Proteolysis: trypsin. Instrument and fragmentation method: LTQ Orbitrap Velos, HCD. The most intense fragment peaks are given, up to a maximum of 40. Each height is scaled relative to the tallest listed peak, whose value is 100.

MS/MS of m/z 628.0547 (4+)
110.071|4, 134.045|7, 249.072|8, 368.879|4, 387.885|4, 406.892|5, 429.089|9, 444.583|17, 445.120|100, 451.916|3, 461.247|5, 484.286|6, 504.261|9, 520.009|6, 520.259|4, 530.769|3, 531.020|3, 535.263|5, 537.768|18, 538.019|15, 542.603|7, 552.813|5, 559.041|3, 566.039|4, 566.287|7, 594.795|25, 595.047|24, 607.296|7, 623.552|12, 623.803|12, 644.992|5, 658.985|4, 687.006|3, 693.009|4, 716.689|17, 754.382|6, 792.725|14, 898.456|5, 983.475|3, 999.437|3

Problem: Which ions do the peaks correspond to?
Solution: {"y1 +D": 134.045, "y2 +D": 249.072, "y10": 999.437, "y16³⁺": 658.985, "b2 +[+304.2054]-DD": 535.263, "b3²⁺ +K[+304.2054]": 484.286, "b4²⁺ +H": 552.813, "b4³⁺": 368.879, "b5³⁺ +G": 387.885, "b6³⁺ +G": 406.892, "b7³⁺ +Y": 461.247, "b8³⁺ +E": 504.261, "b9³⁺ +N[+0.9840]": 542.603, "b10³⁺ +A": 566.287, "b11²⁺ +V": 898.456, "b12³⁺ +H": 644.992, "b14³⁺ +SG": 693.009, "b15³⁺ +A": 716.689, "b16³⁺ +L": 754.382, "b17³⁺ +D": 792.725, "parent-H2O⁴⁺": 623.552, "parent-NH3⁴⁺": 623.803, "immonium H": 110.071}

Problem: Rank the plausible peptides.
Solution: [+304.2054]-DDK[+304.2054]HGGYEN[+0.9840]AVHSGALDD (very likely, 90%)

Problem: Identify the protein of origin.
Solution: T-complex protein 1 subunit alpha (Tcp1, P28480, Rattus norvegicus), residues 539 to 556.

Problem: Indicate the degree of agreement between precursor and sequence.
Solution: The error is -3.2 ppm, given a calculated m/z of 628.0567.

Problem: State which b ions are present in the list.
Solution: b2, b3, b4, b5, b6, b7, b8, b9, b10, b11, b12, b14, b15, b16 and b17.